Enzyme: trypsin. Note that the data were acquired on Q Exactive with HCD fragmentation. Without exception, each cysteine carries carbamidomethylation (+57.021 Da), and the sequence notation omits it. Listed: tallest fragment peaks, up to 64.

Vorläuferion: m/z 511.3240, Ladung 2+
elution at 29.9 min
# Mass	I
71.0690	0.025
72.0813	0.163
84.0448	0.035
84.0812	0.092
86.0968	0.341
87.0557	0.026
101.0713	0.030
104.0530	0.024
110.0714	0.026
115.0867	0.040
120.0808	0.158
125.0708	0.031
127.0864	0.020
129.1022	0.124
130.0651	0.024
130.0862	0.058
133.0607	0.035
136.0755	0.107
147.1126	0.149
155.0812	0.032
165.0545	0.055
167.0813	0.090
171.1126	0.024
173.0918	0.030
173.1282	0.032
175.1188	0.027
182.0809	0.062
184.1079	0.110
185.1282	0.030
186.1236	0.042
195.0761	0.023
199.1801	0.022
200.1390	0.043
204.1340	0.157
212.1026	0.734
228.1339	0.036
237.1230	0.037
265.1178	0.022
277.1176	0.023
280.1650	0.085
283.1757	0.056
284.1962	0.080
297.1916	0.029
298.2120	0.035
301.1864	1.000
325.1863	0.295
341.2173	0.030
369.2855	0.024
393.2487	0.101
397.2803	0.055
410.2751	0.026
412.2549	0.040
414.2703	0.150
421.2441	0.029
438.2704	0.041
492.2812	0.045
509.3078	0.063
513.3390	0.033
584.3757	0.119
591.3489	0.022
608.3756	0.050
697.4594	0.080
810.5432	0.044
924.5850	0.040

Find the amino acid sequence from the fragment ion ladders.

For precursor m/z 511.3240 and charge 2+: neutral mass 1020.633 Da.

y-ion series, C-terminus onward, starting at 19.018 (water plus a proton):
y1 147.1126: +128.0948 = K
y2 204.1340: +57.0214 = G
y3 301.1864: +97.0524 = P
y4 414.2703: +113.0839 = L/I
y5 513.3390: +99.0687 = V
y6 584.3757: +71.0367 = A
y7 697.4594: +113.0837 = L/I
y8 810.5432: +113.0838 = L/I
y9 924.5850: +114.0418 = N
From the last y ion up to MH+: 97.06 = P

Starting from a proton (1.007), the b series reads from the N-terminus:
b2 212.1026: +211.0953 = maybe N + P; order not shown
b3 325.1863: +113.0837 = L/I
b4 438.2704: +113.0841 = L/I
b5 509.3078: +71.0374 = A
b6 608.3756: +99.0678 = V

We match the spectrum to PNLLAVLPGK, calculated mass 1020.633 Da. Telling L from I takes more than these masses.

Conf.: secure
Ion assignments: 72.0813 = imm. V, 84.0812 = imm. K-17, 86.0968 = imm. L/I, 87.0557 = imm. N, 127.0864 = int. PG-28, 129.1022 = y1-18, 130.0862 = y1-17, 147.1126 = y1, 155.0812 = int. PG, 171.1126 = int. AV, 184.1079 = a2, 185.1282 = int. LA, 186.1236 = y2-18, 195.0761 = b2-17, 200.1390 = int. NL-28, 204.1340 = y2, 212.1026 = b2, 228.1339 = int. NL, 283.1757 = y3-18, 284.1962 = int. LAV, 297.1916 = a3, 298.2120 = int. LLA, 301.1864 = y3, 325.1863 = b3, 341.2173 = int. NLL, 397.2803 = int. LLAV, 410.2751 = a4, 412.2549 = int. NLLA, 414.2703 = y4, 421.2441 = b4-17, 438.2704 = b4, 492.2812 = b5-17, 509.3078 = b5, 513.3390 = y5, 584.3757 = y6, 591.3489 = b6-17, 608.3756 = b6, 697.4594 = y7, 810.5432 = y8, 924.5850 = y9